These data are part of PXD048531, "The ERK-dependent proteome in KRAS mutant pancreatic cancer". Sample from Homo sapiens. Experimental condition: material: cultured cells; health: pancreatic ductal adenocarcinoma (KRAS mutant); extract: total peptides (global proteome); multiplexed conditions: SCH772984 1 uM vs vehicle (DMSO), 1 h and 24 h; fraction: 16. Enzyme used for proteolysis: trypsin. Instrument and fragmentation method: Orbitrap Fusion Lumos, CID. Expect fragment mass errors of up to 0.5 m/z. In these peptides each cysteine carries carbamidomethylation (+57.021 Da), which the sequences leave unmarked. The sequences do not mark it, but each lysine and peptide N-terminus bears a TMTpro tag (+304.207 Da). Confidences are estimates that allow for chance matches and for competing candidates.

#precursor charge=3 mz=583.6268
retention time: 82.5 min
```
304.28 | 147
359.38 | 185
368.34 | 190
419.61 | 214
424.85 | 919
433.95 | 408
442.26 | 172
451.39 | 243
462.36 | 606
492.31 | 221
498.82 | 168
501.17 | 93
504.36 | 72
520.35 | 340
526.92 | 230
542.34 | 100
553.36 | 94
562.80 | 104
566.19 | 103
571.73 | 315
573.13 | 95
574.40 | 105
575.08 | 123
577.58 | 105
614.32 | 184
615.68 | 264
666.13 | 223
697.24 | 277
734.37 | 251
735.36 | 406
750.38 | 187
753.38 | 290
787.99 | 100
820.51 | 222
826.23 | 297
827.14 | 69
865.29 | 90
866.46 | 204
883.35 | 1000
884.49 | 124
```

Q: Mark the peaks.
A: y5+ at 697.24, y6+ +E at 826.23, y7+ +G at 883.35, y7++ at 442.26, y8++ +I at 498.82, y9++ +S at 542.34, b4+ at 753.38, b5+ +I at 866.46, b6++ +G at 462.36, b7++ +E at 526.92, b11++ at 787.99, y7-H2O+ at 865.29, b4-H2O+ at 735.36, b9++ or y11++ at 666.13, precursor-H2O+++ at 577.58, y6+ 13C at 827.14, y7+ 13C at 884.49

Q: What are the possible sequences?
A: IFTSIGEDYDER - secure

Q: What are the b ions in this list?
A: b4, b5, b6, b7 and b11.

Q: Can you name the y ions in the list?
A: y5, y6, y7, y8 and y9.

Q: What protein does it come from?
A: Prohibitin 1 (PHB1, P35232), residues 106 to 117.

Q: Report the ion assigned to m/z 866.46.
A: Ion: b5+. m/z: 866.46. Corresponds to the first 5 residues (IFTSI), charge 1+.